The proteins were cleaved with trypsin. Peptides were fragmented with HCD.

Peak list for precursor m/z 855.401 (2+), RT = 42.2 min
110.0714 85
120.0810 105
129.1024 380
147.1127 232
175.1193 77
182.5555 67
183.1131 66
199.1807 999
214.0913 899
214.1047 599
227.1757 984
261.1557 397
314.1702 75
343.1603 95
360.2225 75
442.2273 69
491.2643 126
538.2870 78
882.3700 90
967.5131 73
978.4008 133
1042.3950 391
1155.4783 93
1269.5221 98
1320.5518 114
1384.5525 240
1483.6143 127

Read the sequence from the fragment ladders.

Precursor m/z 855.401, charge 2+, neutral mass 1708.787 Da.

Series: y; read from: C-terminus; start: water plus a proton (19.018):
y1 147.1127: +128.0949 = K
y2 261.1557: +114.0430 = N
y3 360.2225: +99.0668 = V
y4 491.2643: +131.0418 = M
y? 882.3700: +391.1057 = residues left unassigned
y? 1042.3950: +160.0250 = C(+57.02)
y? 1155.4783: +113.0833 = L/I
y? 1269.5221: +114.0438 = N
y? 1384.5525: +115.0304 = D
y? 1483.6143: +99.0618 = V
End of the y ladder to MH+: 226.18 = maybe L/I + L/I

The steps fix <226.18>VDNLC(cam)<391.1057>MVNK, where a mass stands for residues that they leave open. Mass does not tell L from I, so L stands for either.

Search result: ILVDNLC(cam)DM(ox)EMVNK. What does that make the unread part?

IL accounts for the 226.18 gap (calc. 226.168).
DM(ox)E accounts for the 391.1057 gap (calc. 391.105).
The whole peptide comes to 1708.783 Da, against 1708.787 measured.

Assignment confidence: confident, 98%
Fragment assignments:
129.1024 y(1)-H2O
147.1127 y(1)
199.1807 a(2)
227.1757 b(2)
261.1557 y(2)
343.1603 DNL internal
360.2225 y(3)
442.2273 LVDN internal
491.2643 y(4)
538.2870 b(5)-NH3
882.3700 y(7)
978.4008 y(8)-CH4SO
1042.3950 y(8)
1155.4783 y(9)
1269.5221 y(10)
1320.5518 y(11)-CH4SO
1384.5525 y(11)
1483.6143 y(12)